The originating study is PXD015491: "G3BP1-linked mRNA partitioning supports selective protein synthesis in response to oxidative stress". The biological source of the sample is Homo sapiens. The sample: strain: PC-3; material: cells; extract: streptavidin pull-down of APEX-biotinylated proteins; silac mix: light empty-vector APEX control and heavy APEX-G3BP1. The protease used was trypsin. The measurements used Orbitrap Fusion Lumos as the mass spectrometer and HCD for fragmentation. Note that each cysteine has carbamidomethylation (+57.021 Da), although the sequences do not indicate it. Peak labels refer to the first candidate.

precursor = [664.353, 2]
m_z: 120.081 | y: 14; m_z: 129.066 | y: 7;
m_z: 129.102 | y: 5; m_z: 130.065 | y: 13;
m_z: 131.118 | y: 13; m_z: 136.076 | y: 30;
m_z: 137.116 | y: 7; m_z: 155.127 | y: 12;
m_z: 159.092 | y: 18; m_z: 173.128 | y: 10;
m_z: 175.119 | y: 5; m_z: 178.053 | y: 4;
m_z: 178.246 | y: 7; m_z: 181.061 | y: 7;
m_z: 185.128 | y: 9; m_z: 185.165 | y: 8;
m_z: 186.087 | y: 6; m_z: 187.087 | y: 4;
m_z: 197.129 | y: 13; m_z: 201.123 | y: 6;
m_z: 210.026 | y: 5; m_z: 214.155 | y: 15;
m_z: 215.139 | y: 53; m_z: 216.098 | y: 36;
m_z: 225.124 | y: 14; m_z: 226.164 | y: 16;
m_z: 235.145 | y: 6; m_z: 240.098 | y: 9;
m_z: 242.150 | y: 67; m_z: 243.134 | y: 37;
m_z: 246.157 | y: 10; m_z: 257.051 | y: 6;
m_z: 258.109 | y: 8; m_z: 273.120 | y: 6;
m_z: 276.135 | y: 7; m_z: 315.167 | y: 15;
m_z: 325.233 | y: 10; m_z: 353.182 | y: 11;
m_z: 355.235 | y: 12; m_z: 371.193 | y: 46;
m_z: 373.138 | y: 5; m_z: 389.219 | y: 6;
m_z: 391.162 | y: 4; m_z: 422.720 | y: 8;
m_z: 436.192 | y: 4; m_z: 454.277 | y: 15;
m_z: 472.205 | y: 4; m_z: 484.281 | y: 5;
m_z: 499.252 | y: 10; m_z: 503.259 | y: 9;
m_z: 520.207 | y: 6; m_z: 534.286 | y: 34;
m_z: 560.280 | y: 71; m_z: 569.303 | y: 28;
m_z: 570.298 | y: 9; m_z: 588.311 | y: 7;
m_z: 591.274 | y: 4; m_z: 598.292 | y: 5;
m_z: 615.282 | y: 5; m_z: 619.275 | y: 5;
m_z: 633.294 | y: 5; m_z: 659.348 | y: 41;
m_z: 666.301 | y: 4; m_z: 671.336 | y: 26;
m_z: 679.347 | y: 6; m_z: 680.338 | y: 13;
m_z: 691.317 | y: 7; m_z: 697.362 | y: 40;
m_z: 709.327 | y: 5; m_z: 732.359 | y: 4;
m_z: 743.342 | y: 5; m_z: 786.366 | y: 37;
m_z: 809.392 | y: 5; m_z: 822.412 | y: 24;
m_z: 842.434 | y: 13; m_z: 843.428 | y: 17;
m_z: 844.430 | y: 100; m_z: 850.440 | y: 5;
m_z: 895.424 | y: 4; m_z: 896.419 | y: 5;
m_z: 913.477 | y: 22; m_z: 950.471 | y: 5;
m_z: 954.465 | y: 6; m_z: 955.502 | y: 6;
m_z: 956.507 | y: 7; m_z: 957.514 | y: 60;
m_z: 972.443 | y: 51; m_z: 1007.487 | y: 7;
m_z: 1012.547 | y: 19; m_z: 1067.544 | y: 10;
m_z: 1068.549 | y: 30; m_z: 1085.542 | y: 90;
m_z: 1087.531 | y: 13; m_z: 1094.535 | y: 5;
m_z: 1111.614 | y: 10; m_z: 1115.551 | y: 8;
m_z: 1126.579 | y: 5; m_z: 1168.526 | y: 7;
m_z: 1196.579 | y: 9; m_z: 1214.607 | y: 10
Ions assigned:
y1 155.13
y2 226.16
y3 325.23
y4 454.28
y5 569.30
y6 697.36
y7 844.43
y7++ 422.72
y8 957.51
y10 1214.61
b2 243.13
b3 371.19
b4 484.28
y1-H2O 137.12
y6-H2O 679.35
y6-NH3 680.34
y9-NH3 1068.55
y9-H2O++ 534.29
b2-H2O 225.12
b3-H2O 353.18
a2 215.14
internal QDE 373.14
internal QLF 389.22
internal FQD 391.16
internal QDEV 472.21
internal FQDE 520.21
Imm-F 120.08
Possible identities:
1) LEQLFQDEVAK(+8) (99%)
Modifications: a heavy SILAC label on K11
Elemental formula: C53[13C]6H94N12[15N]2O20
Monoisotopic mass: 1326.6911 Da
Backbone bonds with an ion: 10 of 10
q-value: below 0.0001
Protein: Plectin (PLEC, Q15149)
Taxon: Homo sapiens
Observed mass: 1326.691 Da
Order not shown by the fragments: none